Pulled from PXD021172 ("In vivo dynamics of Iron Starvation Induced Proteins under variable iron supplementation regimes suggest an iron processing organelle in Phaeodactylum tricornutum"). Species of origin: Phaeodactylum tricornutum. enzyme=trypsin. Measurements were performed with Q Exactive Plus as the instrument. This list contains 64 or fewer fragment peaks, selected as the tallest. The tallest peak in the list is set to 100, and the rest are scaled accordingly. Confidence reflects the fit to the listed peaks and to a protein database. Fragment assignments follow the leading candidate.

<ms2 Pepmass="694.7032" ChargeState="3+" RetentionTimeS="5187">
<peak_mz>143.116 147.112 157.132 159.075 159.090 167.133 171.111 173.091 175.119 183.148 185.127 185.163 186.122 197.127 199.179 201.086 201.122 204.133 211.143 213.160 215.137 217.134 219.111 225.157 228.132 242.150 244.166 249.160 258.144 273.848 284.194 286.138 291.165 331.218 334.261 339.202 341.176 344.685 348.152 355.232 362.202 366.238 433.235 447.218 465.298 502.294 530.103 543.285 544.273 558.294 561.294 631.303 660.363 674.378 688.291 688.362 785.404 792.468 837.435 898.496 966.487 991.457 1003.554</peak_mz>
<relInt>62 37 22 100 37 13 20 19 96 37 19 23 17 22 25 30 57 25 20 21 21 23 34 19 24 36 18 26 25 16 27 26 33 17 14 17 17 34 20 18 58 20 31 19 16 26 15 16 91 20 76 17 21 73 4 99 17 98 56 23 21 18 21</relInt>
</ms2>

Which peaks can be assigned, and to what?
147.11 (y1) | 204.13 (y2) | 291.17 (y3) | 362.20 (y4) | 433.24 (y5) | 561.29 (y6) | 674.38 (y7) | 837.44 (y8) | 966.49 (y9) | 242.15 (b2) | 355.23 (b3) | 502.29 (b4) | 688.36 (b5) | 785.40 (b6) | 898.50 (b7) | 186.12 (y2-H2O) | 173.09 (y4-NH3 2+) | 543.29 (y6-H2O) | 544.27 (y6-NH3) | 660.36 (a5) | 348.15 (internal FAE) | 447.22 (internal LFE(cam))

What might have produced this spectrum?
QILFE(cam)PLFAEYIQAASGK 85%

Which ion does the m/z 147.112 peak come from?
Identity of m/z 147.112: y1 - the last residue (K), charge 1+.

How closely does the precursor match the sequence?
The error is +2.1 ppm relative to the theoretical m/z of 694.7017.